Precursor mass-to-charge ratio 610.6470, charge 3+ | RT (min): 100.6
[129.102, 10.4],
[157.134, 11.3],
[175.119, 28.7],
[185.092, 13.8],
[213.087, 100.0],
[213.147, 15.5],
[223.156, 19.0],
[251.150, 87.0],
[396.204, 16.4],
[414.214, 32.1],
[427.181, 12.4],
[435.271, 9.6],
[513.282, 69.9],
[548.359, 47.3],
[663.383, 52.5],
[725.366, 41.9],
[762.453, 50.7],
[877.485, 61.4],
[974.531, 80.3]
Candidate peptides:
  HLYVPDMPDVDLFLR: near certain, 99%
Mass error: +0.5 ppm
Share of listed intensity explained: 95%
Backbone bonds with an ion: 11 of 14
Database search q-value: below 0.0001
Precursor neutral mass: 1828.919 Da
What each peak is: y1 = 175.119; y3 = 435.271; y4 = 548.359; y5 = 663.383; y6 = 762.453; y7 = 877.485; y8 = 974.531; b2 = 251.150; b3 = 414.214; b4 = 513.282; b6 = 725.366; b3-18 = 396.204; a2 = 223.156; PD-28 internal = 185.092; PD internal = 213.087; PDVD internal = 427.181

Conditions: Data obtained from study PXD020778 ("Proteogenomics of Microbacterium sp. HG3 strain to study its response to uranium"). Sample from Microbacterium sp. Sample details: strain: HG3. Enzyme used for proteolysis: trypsin. These spectra were measured on Q Exactive HF.